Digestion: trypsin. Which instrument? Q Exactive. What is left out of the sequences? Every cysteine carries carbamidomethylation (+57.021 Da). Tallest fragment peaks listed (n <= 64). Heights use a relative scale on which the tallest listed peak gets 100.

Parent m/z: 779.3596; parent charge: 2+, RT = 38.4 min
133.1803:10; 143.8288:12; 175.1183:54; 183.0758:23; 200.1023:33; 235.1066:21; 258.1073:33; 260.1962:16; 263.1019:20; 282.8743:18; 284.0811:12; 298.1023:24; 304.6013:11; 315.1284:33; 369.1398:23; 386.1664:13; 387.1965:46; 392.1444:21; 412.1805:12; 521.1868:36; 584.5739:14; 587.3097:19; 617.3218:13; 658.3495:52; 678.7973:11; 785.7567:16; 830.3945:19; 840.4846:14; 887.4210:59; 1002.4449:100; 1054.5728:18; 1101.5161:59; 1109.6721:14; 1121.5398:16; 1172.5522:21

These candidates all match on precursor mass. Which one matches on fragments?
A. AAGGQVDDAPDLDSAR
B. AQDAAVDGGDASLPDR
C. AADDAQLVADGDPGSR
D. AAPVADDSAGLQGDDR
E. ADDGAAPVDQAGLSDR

AQDAAVDGGDASLPDR, option B. b and y ions that find a matching peak: 2 for A, 12 for B, 2 for C, 1 for D and 1 for E.

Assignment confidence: 0.99
Matched peaks: 1002.4449: y10, 1101.5161: y11, 887.4210: y9, 175.1183: y1, 658.3495: y6, 387.1965: y3, 315.1284: b3, 258.1073: int. DAA, 200.1023: b2, 298.1023: b3-NH3, 183.0758: b2-NH3, 369.1398: b4-NH3, 1172.5522: y12, 587.3097: y5, 830.3945: y8, 386.1664: b4